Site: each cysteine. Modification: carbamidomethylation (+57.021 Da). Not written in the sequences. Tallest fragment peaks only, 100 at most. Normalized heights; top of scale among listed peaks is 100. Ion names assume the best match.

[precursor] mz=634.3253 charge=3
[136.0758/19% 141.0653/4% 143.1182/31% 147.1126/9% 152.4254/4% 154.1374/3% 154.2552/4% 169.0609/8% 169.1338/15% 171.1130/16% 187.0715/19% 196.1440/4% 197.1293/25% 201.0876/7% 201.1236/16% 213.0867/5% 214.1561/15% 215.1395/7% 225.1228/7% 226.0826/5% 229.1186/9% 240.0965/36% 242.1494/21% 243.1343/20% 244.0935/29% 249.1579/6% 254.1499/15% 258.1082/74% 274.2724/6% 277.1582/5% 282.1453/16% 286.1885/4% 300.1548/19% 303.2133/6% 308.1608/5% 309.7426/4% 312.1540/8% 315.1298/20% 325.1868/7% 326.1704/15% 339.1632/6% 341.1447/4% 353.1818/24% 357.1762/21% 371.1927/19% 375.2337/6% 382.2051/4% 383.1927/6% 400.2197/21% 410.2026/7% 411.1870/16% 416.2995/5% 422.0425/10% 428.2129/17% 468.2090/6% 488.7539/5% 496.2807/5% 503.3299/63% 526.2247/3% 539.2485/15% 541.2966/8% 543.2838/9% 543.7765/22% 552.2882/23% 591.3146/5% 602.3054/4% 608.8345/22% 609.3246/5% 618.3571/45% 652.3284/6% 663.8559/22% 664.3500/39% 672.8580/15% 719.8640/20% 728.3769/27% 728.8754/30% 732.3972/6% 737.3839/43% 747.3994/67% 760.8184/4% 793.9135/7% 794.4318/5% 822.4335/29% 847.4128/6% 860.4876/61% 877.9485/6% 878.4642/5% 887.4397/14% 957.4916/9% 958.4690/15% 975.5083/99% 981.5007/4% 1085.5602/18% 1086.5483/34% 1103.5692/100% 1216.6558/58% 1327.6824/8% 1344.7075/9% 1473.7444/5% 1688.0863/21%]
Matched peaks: y1 +K = 147.11, y2 +R = 303.21, y3 +L = 416.30, y4 +S = 503.33, y5 +D = 618.36, y6 +E = 747.40, y7 +L = 860.49, y8 +D = 975.51, y9 +Q = 1103.57, y9(2+) = 552.29, y10 +I = 1216.66, y10(2+) = 608.83, y11 +Q = 1344.71, y11(2+) = 672.86, y12 +E = 1473.74, y12(2+) = 737.38, y13(2+) +L = 793.91, y14(2+) +G = 822.43, b3 +GAE = 258.11, b4 +G = 315.13, b5 +L = 428.21, y2-NH3 = 286.19, y8-H2O = 957.49, y9-H2O = 1085.56, y9-NH3 = 1086.55, y9-H2O(2+) = 543.28, y9-NH3(2+) = 543.78, y11-NH3 = 1327.68, y11-H2O(2+) = 663.86, y11-NH3(2+) = 664.35, y12-H2O(2+) = 728.38, y12-NH3(2+) = 728.88, b3-H2O = 240.10, b5-H2O = 410.20, b6-H2O = 539.25, a5 = 400.22, internal GL-CO = 143.12, internal EG-H2O = 169.06, internal GL = 171.11, internal EG = 187.07, internal AE = 201.09, internal SL = 201.12, internal QI-CO = 214.16, internal LE-CO = 215.14, internal LE-H2O = 225.12, internal DL = 229.12, internal QI = 242.15, internal LE = 243.13, internal QD = 244.09, internal EGL-H2O = 282.15, internal EGL = 300.15, internal LEQ-H2O = 353.18, internal IQD = 357.18, internal LEQ = 371.19
Possible sequences:
* GAEGLEQIQDLEDSLRK - 0.98
Modifications: none; Chemical formula: C79H133N23O31; Error: +0.2 ppm; Bond coverage: 14 of 16; Species: Drosophila melanogaster; Observed mass: 1899.954 Da

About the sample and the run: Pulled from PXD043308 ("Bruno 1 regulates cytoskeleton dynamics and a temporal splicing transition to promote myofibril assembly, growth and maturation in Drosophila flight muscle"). Sample: Drosophila melanogaster. Recorded for this sample: material: flight muscle. Enzyme used for proteolysis: trypsin. Acquisition: HCD on Q Exactive HF.